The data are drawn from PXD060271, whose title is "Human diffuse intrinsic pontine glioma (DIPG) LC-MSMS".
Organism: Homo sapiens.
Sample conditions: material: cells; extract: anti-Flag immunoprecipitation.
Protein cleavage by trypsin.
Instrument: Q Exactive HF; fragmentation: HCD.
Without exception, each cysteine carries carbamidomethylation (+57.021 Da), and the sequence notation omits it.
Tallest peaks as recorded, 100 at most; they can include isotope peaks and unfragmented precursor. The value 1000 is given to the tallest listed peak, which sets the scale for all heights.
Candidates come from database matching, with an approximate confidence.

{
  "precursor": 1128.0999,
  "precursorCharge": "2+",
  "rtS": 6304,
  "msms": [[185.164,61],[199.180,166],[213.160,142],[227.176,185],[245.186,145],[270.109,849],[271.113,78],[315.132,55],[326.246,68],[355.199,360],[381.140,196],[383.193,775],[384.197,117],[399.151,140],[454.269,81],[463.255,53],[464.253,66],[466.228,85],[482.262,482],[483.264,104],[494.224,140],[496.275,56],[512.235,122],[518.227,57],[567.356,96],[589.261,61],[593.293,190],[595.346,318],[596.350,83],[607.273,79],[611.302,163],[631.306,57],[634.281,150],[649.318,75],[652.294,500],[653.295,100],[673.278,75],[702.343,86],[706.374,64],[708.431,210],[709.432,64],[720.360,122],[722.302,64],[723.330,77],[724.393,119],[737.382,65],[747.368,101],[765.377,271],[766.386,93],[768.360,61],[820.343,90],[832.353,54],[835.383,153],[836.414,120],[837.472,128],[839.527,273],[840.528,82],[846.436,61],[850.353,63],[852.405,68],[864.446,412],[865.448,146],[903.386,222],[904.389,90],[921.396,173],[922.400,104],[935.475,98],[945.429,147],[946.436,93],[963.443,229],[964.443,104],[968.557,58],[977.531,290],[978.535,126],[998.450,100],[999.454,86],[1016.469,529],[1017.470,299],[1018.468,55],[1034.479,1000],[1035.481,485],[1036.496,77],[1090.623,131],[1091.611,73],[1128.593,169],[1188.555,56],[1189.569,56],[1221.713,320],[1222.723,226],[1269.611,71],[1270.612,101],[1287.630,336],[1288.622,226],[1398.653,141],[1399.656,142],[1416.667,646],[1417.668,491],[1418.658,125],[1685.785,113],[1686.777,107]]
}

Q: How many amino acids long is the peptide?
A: The peptide is 22 residues long.

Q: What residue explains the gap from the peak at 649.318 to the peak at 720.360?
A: The peaks are 71.042 apart, matching alanine (A) with residue mass 71.037.

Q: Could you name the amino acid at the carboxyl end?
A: L/I = leucine or isoleucine.

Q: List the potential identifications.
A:
- ITFTGEADQAPGVEPGDIVLLL, firm

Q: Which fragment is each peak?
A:
y2-H2O 227.176
y2 245.186
int. PGD 270.109
int. PGD isotope 271.113
int. ADQ 315.132
int. IVL 326.246
int. PGVE 383.193
int. PGVE isotope 384.197
int. EPGD 399.151
b4 463.255
int. PGDIV 482.262
int. PGDIV isotope 483.264
int. PGDIVL 595.346
int. PGDIVL isotope 596.350
b6-H2O 631.306
b6 649.318
b7-H2O 702.343
b7 720.360
b8 835.383
y8 839.527
y8 isotope 840.528
b9-H2O 945.429
b9-H2O isotope 946.436
b9 963.443
b9 isotope 964.443
y9 968.557
b10-H2O 1016.469
b10-H2O isotope 1017.470
b10-H2O 2nd isotope 1018.468
b10 1034.479
b10 isotope 1035.481
b12 1188.555
y12 1221.713
y12 isotope 1222.723
b13-H2O 1269.611
b13-NH3 1270.612
b13 1287.630
b13 isotope 1288.622
b14-H2O 1398.653
b14-NH3 1399.656
b14 1416.667
b14 isotope 1417.668
b17 1685.785
b17 isotope 1686.777

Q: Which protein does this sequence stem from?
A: DnaJ homolog subfamily A member 2 (DNAJA2, O60884), residues 231 to 252.

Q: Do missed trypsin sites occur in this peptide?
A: None present.

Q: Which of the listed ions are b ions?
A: b4, b6, b7, b8, b9, b10, b12, b13, b14 and b17.